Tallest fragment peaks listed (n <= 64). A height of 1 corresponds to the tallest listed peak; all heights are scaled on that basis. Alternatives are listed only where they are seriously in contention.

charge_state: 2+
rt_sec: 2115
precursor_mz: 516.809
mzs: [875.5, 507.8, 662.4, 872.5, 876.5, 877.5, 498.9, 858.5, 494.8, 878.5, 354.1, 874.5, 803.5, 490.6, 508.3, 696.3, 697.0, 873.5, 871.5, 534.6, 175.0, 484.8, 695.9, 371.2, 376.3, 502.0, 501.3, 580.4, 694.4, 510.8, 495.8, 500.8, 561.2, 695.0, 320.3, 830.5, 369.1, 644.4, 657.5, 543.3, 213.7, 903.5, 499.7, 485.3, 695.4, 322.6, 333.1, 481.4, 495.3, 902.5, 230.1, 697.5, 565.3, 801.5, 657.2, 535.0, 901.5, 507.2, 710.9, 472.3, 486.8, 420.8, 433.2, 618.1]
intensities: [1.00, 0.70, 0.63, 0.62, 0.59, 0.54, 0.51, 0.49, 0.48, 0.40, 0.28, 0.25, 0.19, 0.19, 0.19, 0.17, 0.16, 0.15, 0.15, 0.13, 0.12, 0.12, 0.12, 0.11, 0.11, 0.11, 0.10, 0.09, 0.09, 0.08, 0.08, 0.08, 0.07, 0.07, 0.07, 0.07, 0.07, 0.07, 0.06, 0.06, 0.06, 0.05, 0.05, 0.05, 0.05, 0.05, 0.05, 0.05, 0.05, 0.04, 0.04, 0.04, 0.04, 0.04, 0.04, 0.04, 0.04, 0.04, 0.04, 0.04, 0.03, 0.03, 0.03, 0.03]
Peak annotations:
- 175.0: y1
- 354.1: y3-NH3
- 371.2: y3
- 376.3: b1
- 507.8: precursor-H2O²⁺
- 561.2: b3
- 644.4: b4-H2O
- 657.5: y6
- 662.4: b4
- 830.5: a6
- 858.5: b6
Proposed peptide: [TMTpro]-ANATPVR, probability 95%
Mods: a TMTpro tag on the N-terminus | Formula: C38[13C]7H78N12[15N]2O13 | Theoretical neutral mass: 1031.6048 Da | Bonds covered: 4 of 6 | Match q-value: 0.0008 | From protein: Glutamate--tRNA ligase (gltX, A0A291QH24) | Location: 2-8 | Species: Streptomyces formicae | Neutral mass: 1031.603 Da | Order not shown by the fragments: N2-A3, P5-V6

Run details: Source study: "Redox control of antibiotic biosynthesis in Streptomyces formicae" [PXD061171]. The sample material stems from Streptomyces formicae. Protease used: trypsin. The spectra come from Orbitrap Eclipse, and fragmentation was by CID. MS2 resolution: low (0.5 m/z tolerance).